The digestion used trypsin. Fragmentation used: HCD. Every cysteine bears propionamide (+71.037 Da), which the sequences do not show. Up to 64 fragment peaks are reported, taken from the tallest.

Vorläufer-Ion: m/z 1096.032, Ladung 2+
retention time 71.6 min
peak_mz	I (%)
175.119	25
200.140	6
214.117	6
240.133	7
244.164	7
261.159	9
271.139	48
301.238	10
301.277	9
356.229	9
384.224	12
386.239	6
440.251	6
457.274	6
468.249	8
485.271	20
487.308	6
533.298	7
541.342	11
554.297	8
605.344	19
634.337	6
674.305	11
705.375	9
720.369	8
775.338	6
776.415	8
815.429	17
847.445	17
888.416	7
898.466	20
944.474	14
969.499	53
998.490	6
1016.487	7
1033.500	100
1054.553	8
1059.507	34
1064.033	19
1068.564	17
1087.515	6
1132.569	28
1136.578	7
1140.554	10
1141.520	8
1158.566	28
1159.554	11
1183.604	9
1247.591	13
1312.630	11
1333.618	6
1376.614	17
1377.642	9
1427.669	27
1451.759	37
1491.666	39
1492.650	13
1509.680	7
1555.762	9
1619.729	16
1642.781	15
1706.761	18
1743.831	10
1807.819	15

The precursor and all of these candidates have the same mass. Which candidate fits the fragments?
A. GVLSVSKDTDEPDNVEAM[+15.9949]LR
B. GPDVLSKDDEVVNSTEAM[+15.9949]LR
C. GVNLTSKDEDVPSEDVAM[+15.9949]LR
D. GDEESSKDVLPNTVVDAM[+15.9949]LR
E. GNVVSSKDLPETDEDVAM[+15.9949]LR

C: GVNLTSKDEDVPSEDVAM[+15.9949]LR.

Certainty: very strong, 99%
Peak assignments:
y9 1033.500
y9-CH4SO 969.499
b3 271.139
y13 1491.666
b10 1059.507
y10 1132.569
b11 1158.566
y13-CH4SO 1427.669
y1 175.119
b5 485.271
p-CH4SO 2+ 1064.033
y5 605.344
y10-CH4SO 1068.564
y12 1376.614
b8 815.429
y16 1807.819
b9 944.474
y11 1247.591
b4 384.224
y5-CH4SO 541.342
y12-CH4SO 1312.630
b11-H2O 1140.554
y16-CH4SO 1743.831
y14-CH4SO 1555.762
a4 356.229
b5-NH3 468.249
b6-H2O 554.297
b11-NH3 1141.520
y6 720.369
y9-NH3 1016.487
p-NH3 2+ 1087.515
a5 457.274
internal VN 214.117